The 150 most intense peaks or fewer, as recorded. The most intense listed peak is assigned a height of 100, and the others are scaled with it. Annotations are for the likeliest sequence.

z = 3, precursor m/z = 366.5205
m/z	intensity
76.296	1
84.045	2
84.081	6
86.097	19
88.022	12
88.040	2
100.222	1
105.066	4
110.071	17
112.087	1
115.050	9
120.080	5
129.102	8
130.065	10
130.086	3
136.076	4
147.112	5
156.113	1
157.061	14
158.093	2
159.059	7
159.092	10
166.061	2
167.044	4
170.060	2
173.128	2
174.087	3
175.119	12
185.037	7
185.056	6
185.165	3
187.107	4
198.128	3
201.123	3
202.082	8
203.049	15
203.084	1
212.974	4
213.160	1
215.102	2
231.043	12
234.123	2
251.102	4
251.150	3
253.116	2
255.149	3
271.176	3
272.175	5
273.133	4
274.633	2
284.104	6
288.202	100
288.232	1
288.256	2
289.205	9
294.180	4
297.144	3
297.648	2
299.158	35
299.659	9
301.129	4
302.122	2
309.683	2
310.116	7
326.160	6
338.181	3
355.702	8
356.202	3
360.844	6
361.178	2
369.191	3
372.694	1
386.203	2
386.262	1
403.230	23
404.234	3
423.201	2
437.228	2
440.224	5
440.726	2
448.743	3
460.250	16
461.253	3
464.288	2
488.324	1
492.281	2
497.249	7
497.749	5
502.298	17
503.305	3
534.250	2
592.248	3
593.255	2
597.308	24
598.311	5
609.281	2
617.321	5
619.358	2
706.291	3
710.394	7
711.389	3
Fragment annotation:
* 288.202 = y2
* 299.158 = y5(2+)
* 597.308 = y5
* 403.230 = y3
* 86.097 = imm(L/I)
* 110.071 = imm(H)
* 460.250 = y4
* 175.119 = y1
* 159.092 = imm(W)
* 289.205 = y2 M+1
* 299.659 = y5(2+) M+1
* 355.702 = y6(2+)
* 202.082 = b2
* 310.116 = internal HGD
* 497.249 = y8-NH3(2+)
* 710.394 = y6
* 360.844 = p-NH3(3+)
* 185.056 = b2-NH3
* 497.749 = y8-NH3(2+) M+1
* 598.311 = y5 M+1
* 440.224 = y7-NH3(2+)
* 273.133 = internal NW-CO
* 301.129 = internal NW
* 461.253 = y4 M+1
* 251.150 = internal LH
* 271.176 = y2-NH3
* 404.234 = y3 M+1
* 174.087 = a2
* 356.202 = y6(2+) M+1
* 448.743 = y7(2+)
* 423.201 = internal LHGD
* 361.178 = p-NH3(3+) M+1
* 88.040 = imm(D)
* 158.093 = y1-NH3
* 386.203 = y3-NH3
* 440.726 = y7-NH3(2+) M+1
* 437.228 = internal WLH
* 203.084 = b2 M+1
* 112.087 = imm(R-NH3)
Best candidate: SNWLHGDLR
How sure: 0.99
Explained intensity: 60%; Bonds covered: 7 of 8; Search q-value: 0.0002; Protein: Methanethiol oxidase (SELENBP1, Q2KJ32); Residues: 325-333; Protein's organism: Bos taurus; Neutral mass: 1096.540 Da; Order not fixed by the main ion series: S1-N2

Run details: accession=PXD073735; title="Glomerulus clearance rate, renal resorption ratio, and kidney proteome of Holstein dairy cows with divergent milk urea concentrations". The origin of the sample is Bos taurus. Sample details: strain: German Holstein; material: kidney cortex and medulla; medium: total mixed ration, 15% crude protein. The proteins underwent trypsin digestion. The instrument used was Q Exactive HF.